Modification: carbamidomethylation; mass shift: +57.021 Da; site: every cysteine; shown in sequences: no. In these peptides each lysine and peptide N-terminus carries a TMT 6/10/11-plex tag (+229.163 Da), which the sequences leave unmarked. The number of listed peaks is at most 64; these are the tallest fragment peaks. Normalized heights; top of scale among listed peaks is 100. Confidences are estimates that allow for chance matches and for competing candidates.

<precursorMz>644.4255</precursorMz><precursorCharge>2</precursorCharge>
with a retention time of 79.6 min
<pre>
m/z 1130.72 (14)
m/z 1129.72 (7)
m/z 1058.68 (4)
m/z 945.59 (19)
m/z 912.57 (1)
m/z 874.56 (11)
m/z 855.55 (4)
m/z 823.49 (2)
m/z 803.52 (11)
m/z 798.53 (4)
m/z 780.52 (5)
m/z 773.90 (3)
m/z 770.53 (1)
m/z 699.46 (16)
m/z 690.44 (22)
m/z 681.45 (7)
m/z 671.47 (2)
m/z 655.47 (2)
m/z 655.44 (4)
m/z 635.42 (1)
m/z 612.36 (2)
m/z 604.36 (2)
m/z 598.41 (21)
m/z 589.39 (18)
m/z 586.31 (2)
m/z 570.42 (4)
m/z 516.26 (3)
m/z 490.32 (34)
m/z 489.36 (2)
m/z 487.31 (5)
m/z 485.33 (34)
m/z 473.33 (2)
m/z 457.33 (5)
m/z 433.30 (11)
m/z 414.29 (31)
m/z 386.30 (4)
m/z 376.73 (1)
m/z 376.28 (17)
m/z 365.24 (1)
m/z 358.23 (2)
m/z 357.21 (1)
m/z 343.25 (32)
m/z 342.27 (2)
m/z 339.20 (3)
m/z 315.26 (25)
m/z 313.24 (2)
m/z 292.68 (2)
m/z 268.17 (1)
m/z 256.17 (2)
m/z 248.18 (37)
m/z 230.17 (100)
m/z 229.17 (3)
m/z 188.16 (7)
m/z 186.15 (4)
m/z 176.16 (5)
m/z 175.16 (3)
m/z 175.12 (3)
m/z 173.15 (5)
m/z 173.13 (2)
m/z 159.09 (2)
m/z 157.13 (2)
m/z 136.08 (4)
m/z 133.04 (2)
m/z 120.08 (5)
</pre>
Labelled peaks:
- 376.28: y1 +K
- 433.30: y2 +G
- 490.32: y3 +G
- 589.39: y4 +V
- 690.44: y5 +T
- 803.52: y6 +L
- 874.56: y7 +A
- 945.59: y8 +A
- 343.25: b1 +I
- 414.29: b2 +A
- 485.33: b3 +A
- 598.41: b4 +L
- 699.46: b5 +T
- 798.53: b6 +V
- 855.55: b7 +G
- 912.57: b8 +G
- 681.45: b5-H2O
- 780.52: b6-H2O
- 315.26: a1
- 386.30: a2
- 457.33: a3
- 570.42: a4
- 671.47: a5
- 770.53: a6
- 635.42: p-H2O^2
- 256.17: internal AAL
- 357.21: internal AALT
- 230.17: cleaved tag
Proposed sequence: IAALTVGGK
Confidence in the match: almost certain
Modified residues: only the fixed ones
Backbone bonds with an ion: 8 of 8
Protein match: Large ribosomal subunit protein uL3m (Mrpl3, Q99N95)
Position in protein: 142-150
Taxon: Mus musculus
Observed mass: 1286.836 Da
Stretches of unproven order: none

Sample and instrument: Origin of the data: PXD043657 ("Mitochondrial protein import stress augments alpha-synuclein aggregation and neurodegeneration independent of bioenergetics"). Sample from Mus musculus. Conditions of this sample: material: spinal cord, Triton X-100 insoluble fraction; extract: 0.5% Triton X-100 insoluble fraction. The sample was digested using trypsin. Spectra were acquired on Orbitrap Fusion Lumos.